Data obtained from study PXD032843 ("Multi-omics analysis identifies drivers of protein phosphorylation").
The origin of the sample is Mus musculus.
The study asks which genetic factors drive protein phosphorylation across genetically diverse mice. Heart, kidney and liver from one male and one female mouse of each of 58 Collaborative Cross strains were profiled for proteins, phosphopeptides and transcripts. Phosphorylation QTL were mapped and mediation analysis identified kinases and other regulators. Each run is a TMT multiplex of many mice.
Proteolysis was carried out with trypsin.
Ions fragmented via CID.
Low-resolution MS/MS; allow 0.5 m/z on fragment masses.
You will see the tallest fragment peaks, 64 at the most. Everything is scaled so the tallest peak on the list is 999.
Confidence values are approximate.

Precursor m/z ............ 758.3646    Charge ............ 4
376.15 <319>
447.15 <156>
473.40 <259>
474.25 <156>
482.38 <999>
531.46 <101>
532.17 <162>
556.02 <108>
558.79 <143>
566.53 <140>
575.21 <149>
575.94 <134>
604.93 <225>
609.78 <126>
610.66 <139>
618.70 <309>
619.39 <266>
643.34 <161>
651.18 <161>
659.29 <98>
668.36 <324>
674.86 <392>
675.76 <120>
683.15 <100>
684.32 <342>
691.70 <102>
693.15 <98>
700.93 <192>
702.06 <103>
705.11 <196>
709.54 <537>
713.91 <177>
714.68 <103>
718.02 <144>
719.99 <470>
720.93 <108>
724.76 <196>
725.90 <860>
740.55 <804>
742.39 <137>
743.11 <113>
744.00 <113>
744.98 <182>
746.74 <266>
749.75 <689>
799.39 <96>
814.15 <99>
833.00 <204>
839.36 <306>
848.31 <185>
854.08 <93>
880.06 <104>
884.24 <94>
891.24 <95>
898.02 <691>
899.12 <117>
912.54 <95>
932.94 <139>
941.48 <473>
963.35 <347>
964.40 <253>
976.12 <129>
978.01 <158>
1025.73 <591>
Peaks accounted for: {"y1 +K(+229.16)": 376.15, "y2 +A": 447.15, "y4 +GM(+15.99)": 651.18, "y7 +PTN": 963.35, "y7++": 482.38, "y11++": 668.36, "y14++ +LSE": 833.00, "b12++": 740.55, "b15++ +SEV": 898.02, "b16++ +S": 941.48, "b14-H3PO4++": 799.39, "b14-H2O++": 839.36, "b18-H2O++": 1025.73, "y17++ or b17-H2O++": 976.12, "y7 13C": 964.40}
Candidate: (+229.16)-PGSNC(+57.02)S(+79.97)PAQSALSEVSSVPTNGM(+15.99)AK(+229.16) (confidence 75%); alternatively (+229.16)-PGS(+79.97)NC(+57.02)SPAQSALSEVSSVPTNGM(+15.99)AK(+229.16) (confidence 20%); alternatively (+229.16)-PGSNC(+57.02)SPAQS(+79.97)ALSEVSSVPTNGM(+15.99)AK(+229.16) (confidence 5%)
Positional isomers that this scan does not fully resolve.